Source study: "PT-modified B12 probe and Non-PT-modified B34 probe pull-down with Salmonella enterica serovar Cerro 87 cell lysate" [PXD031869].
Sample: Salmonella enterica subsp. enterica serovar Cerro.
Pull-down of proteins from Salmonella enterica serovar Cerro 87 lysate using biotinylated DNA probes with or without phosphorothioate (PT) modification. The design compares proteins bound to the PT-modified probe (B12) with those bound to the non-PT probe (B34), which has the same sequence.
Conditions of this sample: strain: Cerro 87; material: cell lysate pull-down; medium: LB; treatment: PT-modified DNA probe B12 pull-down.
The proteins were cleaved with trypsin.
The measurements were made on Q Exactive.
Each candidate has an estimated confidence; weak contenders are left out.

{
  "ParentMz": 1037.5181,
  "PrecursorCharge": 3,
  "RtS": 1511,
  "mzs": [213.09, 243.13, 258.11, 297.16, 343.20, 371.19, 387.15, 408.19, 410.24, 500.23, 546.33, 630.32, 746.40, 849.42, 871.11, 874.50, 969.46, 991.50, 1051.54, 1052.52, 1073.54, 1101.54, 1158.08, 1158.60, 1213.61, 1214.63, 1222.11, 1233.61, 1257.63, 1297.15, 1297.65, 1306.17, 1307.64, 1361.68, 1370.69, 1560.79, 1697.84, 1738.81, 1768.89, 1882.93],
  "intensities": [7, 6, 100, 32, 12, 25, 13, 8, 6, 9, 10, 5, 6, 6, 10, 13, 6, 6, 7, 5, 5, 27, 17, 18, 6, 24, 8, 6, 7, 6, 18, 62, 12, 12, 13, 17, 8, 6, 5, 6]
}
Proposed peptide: DAAIEPAQIGYVNAHGTSTPAGDKAETQAVK (0.99)
Calculated monoisotopic mass: 3109.5316 Da
Share of listed intensity explained: 81%
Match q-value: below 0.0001
Neutral mass: 3109.532 Da
Interpreted peaks: y5 546.33; y7 746.40; y8 874.50; y12 1214.63; y16 1560.79; y17 1697.84; y17++ 849.42; y18 1768.89; y19 1882.93; y20++ 991.50; y22++ 1101.54; y23++ 1158.08; y24++ 1222.11; y25++ 1257.63; y26++ 1306.17; y27++ 1370.69; b3 258.11; b4 371.19; b5 500.23; y24-NH3++ 1213.61; y26-H2O++ 1297.15; y27-H2O++ 1361.68; a4 343.20; internal-IE 243.13; internal-PAQ 297.16; internal-PAQI 410.24; y26-H2O++ iso1 1297.65